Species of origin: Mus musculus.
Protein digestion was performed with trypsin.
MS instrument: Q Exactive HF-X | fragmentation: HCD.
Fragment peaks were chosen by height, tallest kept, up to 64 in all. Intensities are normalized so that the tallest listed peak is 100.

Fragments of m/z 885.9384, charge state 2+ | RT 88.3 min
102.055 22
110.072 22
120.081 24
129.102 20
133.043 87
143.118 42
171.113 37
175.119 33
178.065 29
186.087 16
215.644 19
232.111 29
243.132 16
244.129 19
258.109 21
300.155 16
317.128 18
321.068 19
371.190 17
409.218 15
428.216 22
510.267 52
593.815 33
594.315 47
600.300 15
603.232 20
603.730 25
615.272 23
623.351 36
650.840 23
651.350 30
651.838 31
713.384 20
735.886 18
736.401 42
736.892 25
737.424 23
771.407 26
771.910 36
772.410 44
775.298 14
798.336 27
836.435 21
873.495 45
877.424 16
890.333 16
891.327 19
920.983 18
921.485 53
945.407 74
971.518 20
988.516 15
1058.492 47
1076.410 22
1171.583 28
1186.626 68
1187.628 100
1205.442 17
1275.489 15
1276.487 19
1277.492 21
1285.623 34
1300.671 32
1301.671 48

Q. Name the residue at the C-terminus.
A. Arginine, symbol R.

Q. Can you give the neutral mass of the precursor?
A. That works out to 1769.862 Da: (m/z − 1.00728) × 2.

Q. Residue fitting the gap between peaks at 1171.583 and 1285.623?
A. Subtraction gives 114.040, which matches the residue mass of asparagine (N) (114.043).

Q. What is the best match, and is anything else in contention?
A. LEDKNLIFFC(cam)QMGR (confidence 0.99)

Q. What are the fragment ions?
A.
  102.055 imm. E
  120.081 imm. F
  133.043 imm. C(cam)
  175.119 y(1)+
  243.132 b(2)+
  600.300 b(5)+
  713.384 b(6)+
  798.336 y(6)+
  877.424 parent-NH3++
  945.407 y(7)+
  1058.492 y(8)+
  1171.583 y(9)+
  1285.623 y(10)+

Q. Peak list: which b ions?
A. b2, b5 and b6.

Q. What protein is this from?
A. Thiosulfate sulfurtransferase (rhodanese)-like domain containing 1 (Tstd1, E9PY03), residues 88 to 101.

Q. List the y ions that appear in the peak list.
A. y1, y6, y7, y8, y9 and y10.

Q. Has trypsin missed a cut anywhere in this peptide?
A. 1, after K4.